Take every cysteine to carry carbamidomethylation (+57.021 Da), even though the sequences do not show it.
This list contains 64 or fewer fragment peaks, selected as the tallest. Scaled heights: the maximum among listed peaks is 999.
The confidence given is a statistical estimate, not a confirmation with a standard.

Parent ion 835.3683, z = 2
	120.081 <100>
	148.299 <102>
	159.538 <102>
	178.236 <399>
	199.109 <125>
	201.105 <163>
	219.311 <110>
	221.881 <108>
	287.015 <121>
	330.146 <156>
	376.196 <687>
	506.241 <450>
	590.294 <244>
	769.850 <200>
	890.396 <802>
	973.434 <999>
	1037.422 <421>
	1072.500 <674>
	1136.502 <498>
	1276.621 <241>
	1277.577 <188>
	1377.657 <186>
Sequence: MPTGFVM[+15.9949]ANDVDNSR 99%
Monoisotopic mass: 1668.7236 Da | Share of listed intensity explained: 72% | Bonds covered: 7 of 14 | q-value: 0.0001 | Observed mass: 1668.722 Da | Residues the ladder does not order: P2-T3, G4-F5, A8-D10, V11-D12, N13-R15
Peaks accounted for: imm(F) (120.081), int(PT) (199.109), a2 (201.105), b3 (330.146), y3 (376.196), y5 (590.294), y14²⁺ (769.850), y8 (890.396), y9-CH4SO (973.434), y9 (1037.422), y10-CH4SO (1072.500), y10 (1136.502)

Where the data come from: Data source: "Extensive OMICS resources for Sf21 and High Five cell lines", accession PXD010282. The study's record names Spodoptera frugiperda and Trichoplusia ni. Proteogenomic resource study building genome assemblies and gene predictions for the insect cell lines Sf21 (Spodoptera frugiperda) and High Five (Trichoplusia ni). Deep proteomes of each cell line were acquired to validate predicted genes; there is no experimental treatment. Sample conditions: strain: High Five; material: cells; extract: tryptic peptides, high pH reversed-phase prefractionated; method: MaxQuant Andromeda peak list, HCD FTMS. Digested with trypsin. Processing: isotope clusters collapsed and converted to charge 1; other peaks left as measured.